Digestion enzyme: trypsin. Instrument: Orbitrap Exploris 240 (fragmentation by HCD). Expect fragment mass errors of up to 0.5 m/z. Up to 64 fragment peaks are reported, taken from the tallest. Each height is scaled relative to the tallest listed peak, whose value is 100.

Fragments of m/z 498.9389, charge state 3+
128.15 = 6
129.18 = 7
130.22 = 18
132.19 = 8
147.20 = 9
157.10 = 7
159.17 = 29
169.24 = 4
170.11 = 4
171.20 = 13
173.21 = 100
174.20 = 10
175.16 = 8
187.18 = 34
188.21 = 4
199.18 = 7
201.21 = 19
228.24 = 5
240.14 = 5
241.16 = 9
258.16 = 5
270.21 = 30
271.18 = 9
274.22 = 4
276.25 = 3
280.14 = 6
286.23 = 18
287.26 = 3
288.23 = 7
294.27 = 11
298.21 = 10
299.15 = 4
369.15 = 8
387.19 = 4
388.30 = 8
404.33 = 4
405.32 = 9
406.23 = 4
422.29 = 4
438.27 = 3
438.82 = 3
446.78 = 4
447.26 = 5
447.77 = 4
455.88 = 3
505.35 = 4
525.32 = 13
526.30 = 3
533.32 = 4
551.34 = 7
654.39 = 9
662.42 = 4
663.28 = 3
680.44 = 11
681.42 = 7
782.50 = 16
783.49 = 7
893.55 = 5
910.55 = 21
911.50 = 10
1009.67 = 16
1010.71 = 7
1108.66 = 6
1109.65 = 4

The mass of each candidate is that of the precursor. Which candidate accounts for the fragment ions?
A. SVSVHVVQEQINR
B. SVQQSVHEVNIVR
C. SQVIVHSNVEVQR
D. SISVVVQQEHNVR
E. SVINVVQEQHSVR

It's D: SISVVVQQEHNVR. How many b and y ions does each candidate match? 5 for A, 8 for B, 2 for C, 14 for D and 4 for E.

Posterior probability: 0.99
Ion assignments:
173.21 a2
201.21 b2
270.21 b3-H2O
274.22 y2
288.23 b3
387.19 b4
388.30 y3
455.88 y7++
505.35 y8++
525.32 y4
526.30 y4 iso1
654.39 y5
782.50 y6
783.49 y6 iso1
910.55 y7
911.50 y7 iso1
1009.67 y8
1010.71 y8 iso1
1108.66 y9
1109.65 y9 iso1